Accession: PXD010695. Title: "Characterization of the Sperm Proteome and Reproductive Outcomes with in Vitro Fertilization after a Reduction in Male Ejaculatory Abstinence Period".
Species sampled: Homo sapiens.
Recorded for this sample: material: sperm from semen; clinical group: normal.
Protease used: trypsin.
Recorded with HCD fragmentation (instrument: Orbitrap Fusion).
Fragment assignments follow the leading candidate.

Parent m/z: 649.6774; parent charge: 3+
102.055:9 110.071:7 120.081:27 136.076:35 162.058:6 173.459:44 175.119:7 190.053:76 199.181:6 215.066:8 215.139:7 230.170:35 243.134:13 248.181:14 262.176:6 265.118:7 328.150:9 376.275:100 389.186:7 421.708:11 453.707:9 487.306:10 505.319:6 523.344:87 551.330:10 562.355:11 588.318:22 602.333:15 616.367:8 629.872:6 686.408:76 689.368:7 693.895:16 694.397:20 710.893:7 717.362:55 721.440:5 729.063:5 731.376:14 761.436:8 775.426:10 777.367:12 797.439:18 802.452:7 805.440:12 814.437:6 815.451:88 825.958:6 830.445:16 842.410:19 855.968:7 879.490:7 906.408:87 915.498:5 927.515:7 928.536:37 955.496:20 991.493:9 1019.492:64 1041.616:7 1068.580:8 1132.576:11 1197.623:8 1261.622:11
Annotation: 376.28 is y1 +K[+229.1629], 523.34 is y2 +F, 262.18 is y2 2+, 686.41 is y3 +Y, 815.45 is y4 +E, 928.54 is y5 +I, 1041.62 is y6 +L, 879.49 is y10 2+, 190.05 is b1 +[+42.0106]-M[+15.9949], 777.37 is b4 +DDK[+229.1629], 389.19 is b4 2+, 906.41 is b5 +E, 453.71 is b5 2+, 1019.49 is b6 +L, 1132.58 is b7 +I, 1261.62 is b8 +E, 797.44 is y4-H2O, 842.41 is b5-CH4SO, 955.50 is b6-CH4SO, 1068.58 is b7-CH4SO, 1197.62 is b8-CH4SO, 162.06 is a1, 991.49 is a6, 215.14 is EL-CO internal, 243.13 is EL internal, 487.31 is K[+229.1629]E internal, 588.32 is DDK[+229.1629] internal, 602.33 is DK[+229.1629]E internal, 717.36 is DDK[+229.1629]E internal, 102.06 is immonium E, 120.08 is immonium F, 136.08 is immonium Y, 230.17 is tag ion
Proposed peptides:
1. [+42.0106]-M[+15.9949]DDK[+229.1629]ELIEYFK[+229.1629] (secure, 99%)
PTMs: acetylation on the N-terminus, oxidation on M1, a TMT 6/10/11-plex tag on K4 and a TMT 6/10/11-plex tag on K11 | Elemental formula: C83[13C]8H141N15[15N]2O27S | Backbone bonds with an ion: 8 of 10 | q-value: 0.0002 | Residues the ladder does not order: D2-K4